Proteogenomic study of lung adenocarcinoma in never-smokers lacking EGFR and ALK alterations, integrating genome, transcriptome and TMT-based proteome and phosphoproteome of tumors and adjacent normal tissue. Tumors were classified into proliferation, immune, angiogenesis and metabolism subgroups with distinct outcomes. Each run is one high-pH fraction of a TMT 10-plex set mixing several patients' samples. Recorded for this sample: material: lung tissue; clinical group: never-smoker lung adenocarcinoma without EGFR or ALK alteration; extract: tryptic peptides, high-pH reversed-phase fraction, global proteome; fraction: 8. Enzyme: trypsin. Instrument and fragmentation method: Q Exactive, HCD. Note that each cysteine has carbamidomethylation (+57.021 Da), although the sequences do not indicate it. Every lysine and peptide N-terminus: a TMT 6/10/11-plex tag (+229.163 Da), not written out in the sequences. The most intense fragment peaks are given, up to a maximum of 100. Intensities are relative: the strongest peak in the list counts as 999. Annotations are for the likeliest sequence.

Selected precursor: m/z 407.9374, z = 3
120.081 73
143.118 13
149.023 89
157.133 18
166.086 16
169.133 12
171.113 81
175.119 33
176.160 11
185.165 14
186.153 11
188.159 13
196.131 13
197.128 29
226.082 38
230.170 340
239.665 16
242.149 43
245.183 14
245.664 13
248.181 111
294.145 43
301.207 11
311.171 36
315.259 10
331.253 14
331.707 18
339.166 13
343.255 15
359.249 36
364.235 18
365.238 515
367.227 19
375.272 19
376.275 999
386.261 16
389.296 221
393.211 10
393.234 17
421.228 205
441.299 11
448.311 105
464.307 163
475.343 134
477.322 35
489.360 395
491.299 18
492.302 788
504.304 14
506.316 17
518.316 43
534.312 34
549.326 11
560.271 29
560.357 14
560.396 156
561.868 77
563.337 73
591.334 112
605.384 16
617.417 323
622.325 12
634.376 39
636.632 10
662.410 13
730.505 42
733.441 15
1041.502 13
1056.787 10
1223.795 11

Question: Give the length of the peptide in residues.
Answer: Residues: 7.

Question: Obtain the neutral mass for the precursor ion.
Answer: That works out to 1220.790 Da: (m/z − 1.00728) × 3.

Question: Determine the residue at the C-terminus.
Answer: It is lysine (K).

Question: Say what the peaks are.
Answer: {"376.275": "y1+", "492.302": "b2+", "489.360": "y2+", "230.170": "cleaved tag", "617.417": "y4+", "464.307": "a2+", "560.396": "y3+", "171.113": "int LG", "242.149": "int LGA", "730.505": "y5+", "359.249": "y1-NH3+", "605.384": "b3+", "733.441": "b5+", "245.183": "y2++", "662.410": "b4+", "143.118": "int LG-CO"}

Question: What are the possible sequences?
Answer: VYLGALK
Posterior probability: 95%
Also possible: none